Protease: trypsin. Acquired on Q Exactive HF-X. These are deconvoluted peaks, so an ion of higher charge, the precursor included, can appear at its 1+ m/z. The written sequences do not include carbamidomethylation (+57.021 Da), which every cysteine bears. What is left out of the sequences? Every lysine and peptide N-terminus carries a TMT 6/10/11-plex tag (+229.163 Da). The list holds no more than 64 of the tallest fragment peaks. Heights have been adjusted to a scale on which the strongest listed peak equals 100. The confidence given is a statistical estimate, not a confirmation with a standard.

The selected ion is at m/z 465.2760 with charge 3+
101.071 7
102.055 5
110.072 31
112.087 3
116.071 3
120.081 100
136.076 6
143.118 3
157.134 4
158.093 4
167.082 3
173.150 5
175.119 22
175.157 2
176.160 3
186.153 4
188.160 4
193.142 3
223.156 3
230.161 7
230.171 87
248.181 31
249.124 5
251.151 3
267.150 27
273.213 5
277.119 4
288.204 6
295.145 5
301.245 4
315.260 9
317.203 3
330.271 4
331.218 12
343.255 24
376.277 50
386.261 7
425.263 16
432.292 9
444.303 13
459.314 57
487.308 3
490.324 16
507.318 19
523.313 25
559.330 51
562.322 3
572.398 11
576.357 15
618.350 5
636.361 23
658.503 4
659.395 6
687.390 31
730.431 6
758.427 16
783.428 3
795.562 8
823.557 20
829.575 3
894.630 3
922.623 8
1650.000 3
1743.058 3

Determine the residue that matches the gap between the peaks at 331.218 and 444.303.
A residue mass of 113.084, that of leucine or isoleucine (L/I), matches the observed gap of 113.085.

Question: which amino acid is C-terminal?
That is lysine (K).

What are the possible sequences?
TLDQAIM[+15.9949]K
Posterior probability: 0.99

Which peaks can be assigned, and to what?
101.071 -> immonium Q, 230.171 -> tag ion, 331.218 -> b1+, 376.277 -> y1+, 444.303 -> b2+, 459.314 -> y2-CH4SO+, 523.313 -> y2+, 559.330 -> b3+, 572.398 -> y3-CH4SO+, 659.395 -> a4+, 687.390 -> b4+, 730.431 -> a5+, 758.427 -> b5+

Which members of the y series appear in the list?
y1 and y2.

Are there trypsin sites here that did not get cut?
The peptide contains none.

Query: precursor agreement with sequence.
Calculation gives m/z 465.2757, hence an error of +0.7 ppm.

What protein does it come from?
DNA repair protein RAD50 (RAD50, Q92878), residues 1127 to 1134.